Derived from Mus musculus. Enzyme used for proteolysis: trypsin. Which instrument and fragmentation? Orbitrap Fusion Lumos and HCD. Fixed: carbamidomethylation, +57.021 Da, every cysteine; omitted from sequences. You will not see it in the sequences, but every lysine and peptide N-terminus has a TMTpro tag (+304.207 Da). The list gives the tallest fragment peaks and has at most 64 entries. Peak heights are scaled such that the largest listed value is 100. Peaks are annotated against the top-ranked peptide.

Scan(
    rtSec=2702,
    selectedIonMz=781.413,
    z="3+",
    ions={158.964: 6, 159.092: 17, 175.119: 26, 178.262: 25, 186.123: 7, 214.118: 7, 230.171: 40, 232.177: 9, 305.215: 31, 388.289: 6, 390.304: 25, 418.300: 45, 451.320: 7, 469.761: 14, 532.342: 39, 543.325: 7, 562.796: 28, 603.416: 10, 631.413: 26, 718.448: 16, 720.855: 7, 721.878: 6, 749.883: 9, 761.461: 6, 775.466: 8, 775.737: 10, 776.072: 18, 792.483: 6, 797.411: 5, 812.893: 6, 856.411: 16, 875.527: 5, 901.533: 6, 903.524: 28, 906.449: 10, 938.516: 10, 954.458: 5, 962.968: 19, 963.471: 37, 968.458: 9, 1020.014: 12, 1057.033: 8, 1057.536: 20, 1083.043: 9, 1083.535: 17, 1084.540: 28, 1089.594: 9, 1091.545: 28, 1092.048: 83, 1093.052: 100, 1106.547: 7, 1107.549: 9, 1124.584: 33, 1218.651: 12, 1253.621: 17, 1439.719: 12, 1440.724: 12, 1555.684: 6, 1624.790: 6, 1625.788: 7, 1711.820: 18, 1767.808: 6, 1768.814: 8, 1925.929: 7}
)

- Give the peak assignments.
  175.119 [y1]; 938.516 [y5]; 469.761 [y5 2+]; 1124.584 [y7]; 562.796 [y7 2+]; 1253.621 [y8]; 1439.719 [y9]; 1624.790 [y11]; 812.893 [y11 2+]; 1711.820 [y12]; 856.411 [y12 2+]; 962.968 [y14 2+]; 418.300 [b1]; 532.342 [b2]; 631.413 [b3]; 718.448 [b4]; 775.466 [b5]; 903.524 [b6]; 1089.594 [b7]; 1218.651 [b8]; 761.461 [y4-NH3]; 1107.549 [y7-NH3]; 954.458 [y14-NH3 2+]; 390.304 [a1]; 603.416 [a3]; 875.527 [a6]; 775.737 [parent-NH3 3+]; 186.123 [int NV-CO]; 214.118 [int NV]; 159.092 [Imm-W]; 305.215 [tag ion]; 776.072 [parent-NH3 3+ iso1]; 963.471 [y14 2+ iso1]; 1440.724 [y9 iso1]; 1625.788 [y11 iso1]

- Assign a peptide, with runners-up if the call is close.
  INVSGQWEGECNGKR
ID confidence: very high, 99%
Also possible: nothing close

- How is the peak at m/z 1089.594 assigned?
  That's b7 at m/z 1089.594, in other words the first 7 residues (INVSGQW), charge 1+.

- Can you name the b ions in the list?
  b1, b2, b3, b4, b5, b6, b7 and b8.

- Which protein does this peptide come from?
  Adapter molecule crk (Crk, Q64010), residues 269 to 283.